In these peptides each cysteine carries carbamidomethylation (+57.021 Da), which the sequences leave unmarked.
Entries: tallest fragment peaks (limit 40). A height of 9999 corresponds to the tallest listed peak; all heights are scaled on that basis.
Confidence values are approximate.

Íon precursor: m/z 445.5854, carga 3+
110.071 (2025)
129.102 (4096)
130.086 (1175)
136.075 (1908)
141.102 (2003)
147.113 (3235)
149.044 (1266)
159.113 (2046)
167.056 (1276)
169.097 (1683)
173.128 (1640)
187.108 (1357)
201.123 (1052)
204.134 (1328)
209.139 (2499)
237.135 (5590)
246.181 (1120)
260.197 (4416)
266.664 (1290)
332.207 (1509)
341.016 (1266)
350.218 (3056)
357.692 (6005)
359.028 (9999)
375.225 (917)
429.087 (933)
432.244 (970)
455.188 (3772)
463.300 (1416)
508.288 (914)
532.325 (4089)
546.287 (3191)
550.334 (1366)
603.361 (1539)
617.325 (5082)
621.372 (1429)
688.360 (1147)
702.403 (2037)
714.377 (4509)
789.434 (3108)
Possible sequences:
* HVIISAPAGNDLK | confident
Mods: none
Elemental formula: C59H99N17O18
Calculated mass: 1333.7354 Da
Precursor mass error: -0.8 ppm
Backbone bonds with an ion: 10 of 12
Neutral mass: 1333.734 Da
Annotated peaks:
* 147.113 = y1
* 260.197 = y2
* 375.225 = y3
* 546.287 = y5
* 617.325 = y6
* 714.377 = y7
* 357.692 = y7 2+
* 237.135 = b2
* 350.218 = b3
* 463.300 = b4
* 550.334 = b5
* 621.372 = b6
* 129.102 = y1-H2O
* 130.086 = y1-NH3
* 332.207 = b3-H2O
* 532.325 = b5-H2O
* 266.664 = b5-H2O 2+
* 603.361 = b6-H2O
* 209.139 = a2
* 141.102 = internal-AP-CO
* 169.097 = internal-AP
* 173.128 = internal-IS-CO
* 201.123 = internal-IS
* 455.188 = internal-PAGND
* 110.071 = imm H

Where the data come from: Digestion of the proteins employed trypsin.